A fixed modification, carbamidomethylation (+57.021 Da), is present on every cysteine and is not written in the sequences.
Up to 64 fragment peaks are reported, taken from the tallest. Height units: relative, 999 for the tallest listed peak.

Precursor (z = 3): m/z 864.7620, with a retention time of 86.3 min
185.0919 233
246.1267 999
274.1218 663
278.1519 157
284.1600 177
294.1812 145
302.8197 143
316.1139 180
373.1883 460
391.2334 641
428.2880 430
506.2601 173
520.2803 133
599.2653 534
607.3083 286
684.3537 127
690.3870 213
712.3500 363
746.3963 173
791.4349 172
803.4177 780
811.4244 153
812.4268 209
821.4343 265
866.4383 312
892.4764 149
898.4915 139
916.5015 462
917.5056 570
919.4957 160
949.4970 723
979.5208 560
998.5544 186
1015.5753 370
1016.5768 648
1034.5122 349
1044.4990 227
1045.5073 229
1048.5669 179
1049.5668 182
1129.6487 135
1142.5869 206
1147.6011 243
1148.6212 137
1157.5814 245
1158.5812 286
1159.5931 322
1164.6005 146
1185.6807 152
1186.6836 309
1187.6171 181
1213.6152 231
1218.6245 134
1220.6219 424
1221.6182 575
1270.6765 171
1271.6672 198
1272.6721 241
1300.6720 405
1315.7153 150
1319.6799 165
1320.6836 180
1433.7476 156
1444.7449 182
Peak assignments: 278.1519: y2 | 520.2803: y4 | 690.3870: y6 | 791.4349: y7 | 919.4957: y8 | 1034.5122: y9 | 1147.6011: y10 | 1218.6245: y11 | 866.4383: b9 | 979.5208: b10 | 1142.5869: b11 | 1213.6152: b12 | 607.3083: b12++ | 1157.5814: b22++
Likeliest peptide: AATTGHVIDIYACALDQTGLLEMK isolated at M+1, 85%
Modified residues: only the fixed ones | Theoretical neutral mass: 2590.2771 Da | Precursor neutral mass: 2591.264 Da (M+1 peak) | Order taken from the database: A1-D9, G19-L20, L21-E22, M23-K24

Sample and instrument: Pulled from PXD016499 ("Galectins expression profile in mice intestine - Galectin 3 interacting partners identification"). The sample material stems from Mus musculus. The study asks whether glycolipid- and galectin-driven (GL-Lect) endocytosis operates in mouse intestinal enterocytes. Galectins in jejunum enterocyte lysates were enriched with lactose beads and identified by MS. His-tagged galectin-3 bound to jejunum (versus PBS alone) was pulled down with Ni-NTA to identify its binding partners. Recorded for this sample: strain: C57BL/6; material: jejunum enterocytes. Protein cleavage by trypsin. Fragmentation was done with HCD.